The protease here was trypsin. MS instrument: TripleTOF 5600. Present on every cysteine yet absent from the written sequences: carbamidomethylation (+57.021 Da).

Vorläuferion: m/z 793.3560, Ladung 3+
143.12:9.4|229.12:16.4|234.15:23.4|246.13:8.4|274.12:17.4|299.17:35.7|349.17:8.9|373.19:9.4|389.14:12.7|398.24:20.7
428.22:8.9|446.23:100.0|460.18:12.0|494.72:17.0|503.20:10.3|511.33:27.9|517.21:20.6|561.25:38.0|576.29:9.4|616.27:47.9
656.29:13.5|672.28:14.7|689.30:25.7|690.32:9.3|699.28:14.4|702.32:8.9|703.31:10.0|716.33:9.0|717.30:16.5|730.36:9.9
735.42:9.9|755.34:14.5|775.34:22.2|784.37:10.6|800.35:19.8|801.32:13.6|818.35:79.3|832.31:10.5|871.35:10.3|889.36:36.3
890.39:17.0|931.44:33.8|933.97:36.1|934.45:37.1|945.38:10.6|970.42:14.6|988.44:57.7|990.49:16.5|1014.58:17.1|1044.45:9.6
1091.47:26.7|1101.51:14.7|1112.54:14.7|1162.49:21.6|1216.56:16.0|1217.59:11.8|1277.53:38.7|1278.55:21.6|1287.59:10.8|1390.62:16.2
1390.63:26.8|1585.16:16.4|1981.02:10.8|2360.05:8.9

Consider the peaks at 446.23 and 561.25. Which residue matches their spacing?
Gap 115.02: aspartate (D), residue mass 115.03.

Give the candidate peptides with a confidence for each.
LCDQVSDAVLDACLEQDPDSK [highly likely, 90%] or ICDQVSDAVLDACLEQDPDSK [less likely, 5%]

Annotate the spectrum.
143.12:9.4 unassigned|229.12:16.4 internal LD|234.15:23.4 y2|246.13:8.4 a2|274.12:17.4 b2|299.17:35.7 unassigned|349.17:8.9 y3|373.19:9.4 unassigned|389.14:12.7 b3|398.24:20.7 unassigned
428.22:8.9 y4-H2O|446.23:100.0 y4|460.18:12.0 unassigned|494.72:17.0 unassigned|503.20:10.3 unassigned|511.33:27.9 unassigned|517.21:20.6 b4|561.25:38.0 y5|576.29:9.4 unassigned|616.27:47.9 b5
656.29:13.5 unassigned|672.28:14.7 y6-NH3|689.30:25.7 y6|690.32:9.3 unassigned|699.28:14.4 unassigned|702.32:8.9 y19+++|703.31:10.0 b6|716.33:9.0 unassigned|717.30:16.5 unassigned|730.36:9.9 unassigned
735.42:9.9 unassigned|755.34:14.5 unassigned|775.34:22.2 unassigned|784.37:10.6 unassigned|800.35:19.8 y7-H2O|801.32:13.6 b7-NH3|818.35:79.3 y7|832.31:10.5 unassigned|871.35:10.3 b8-H2O|889.36:36.3 b8
890.39:17.0 unassigned|931.44:33.8 y8|933.97:36.1 unassigned|934.45:37.1 unassigned|945.38:10.6 unassigned|970.42:14.6 b9-H2O|988.44:57.7 b9|990.49:16.5 unassigned|1014.58:17.1 unassigned|1044.45:9.6 y19-NH3++
1091.47:26.7 y9|1101.51:14.7 b10|1112.54:14.7 unassigned|1162.49:21.6 y10|1216.56:16.0 b11|1217.59:11.8 unassigned|1277.53:38.7 y11|1278.55:21.6 unassigned|1287.59:10.8 b12|1390.62:16.2 y12
1390.63:26.8 unassigned|1585.16:16.4 unassigned|1981.02:10.8 unassigned|2360.05:8.9 unassigned